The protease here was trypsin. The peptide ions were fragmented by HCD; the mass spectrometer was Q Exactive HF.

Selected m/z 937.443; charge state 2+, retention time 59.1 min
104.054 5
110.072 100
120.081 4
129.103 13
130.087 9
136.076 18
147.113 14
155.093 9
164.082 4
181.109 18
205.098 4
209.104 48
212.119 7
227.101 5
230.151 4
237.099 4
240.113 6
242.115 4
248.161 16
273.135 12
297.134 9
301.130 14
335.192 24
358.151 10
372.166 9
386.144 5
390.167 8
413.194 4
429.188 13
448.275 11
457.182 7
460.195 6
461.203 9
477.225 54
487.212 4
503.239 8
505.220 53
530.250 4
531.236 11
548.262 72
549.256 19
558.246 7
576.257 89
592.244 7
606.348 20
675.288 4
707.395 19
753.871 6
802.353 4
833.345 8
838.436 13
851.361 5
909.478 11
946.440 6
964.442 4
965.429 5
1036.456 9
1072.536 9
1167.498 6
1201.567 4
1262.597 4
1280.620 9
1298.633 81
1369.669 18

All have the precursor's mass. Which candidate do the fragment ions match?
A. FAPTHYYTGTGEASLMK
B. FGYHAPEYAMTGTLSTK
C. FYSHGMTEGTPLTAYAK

Pick B, FGYHAPEYAMTGTLSTK. Matched b and y ions per candidate: 1 for A, 18 for B and 2 for C.

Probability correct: 0.99
Fragment ions: imm H 110.07; b5 576.26; y12 1298.63; a5 548.26; a4 477.23; b4 505.22; int HA 209.10; y3 335.19; y6 606.35; y7 707.40; y13 1369.67; int HA-CO 181.11; imm Y 136.08; y2 248.16; int YH 301.13; y1 147.11; int GYHA 429.19; y8 838.44; y1-H2O 129.10; int YH-CO 273.14; y9 909.48; y4 448.28; int GYH 358.15; b9 1036.46; int YHA 372.17; y12-H2O 1280.62; y10 1072.54; int APEY 461.20; y1-NH3 130.09; int PEY 390.17; int PEYAM 592.24; b5-H2O 558.25; b10 1167.50; y14++ 753.87; int PE 227.10; imm M 104.05; b4-H2O 487.21; b7 802.35; y2-H2O 230.15; b2 205.10; imm F 120.08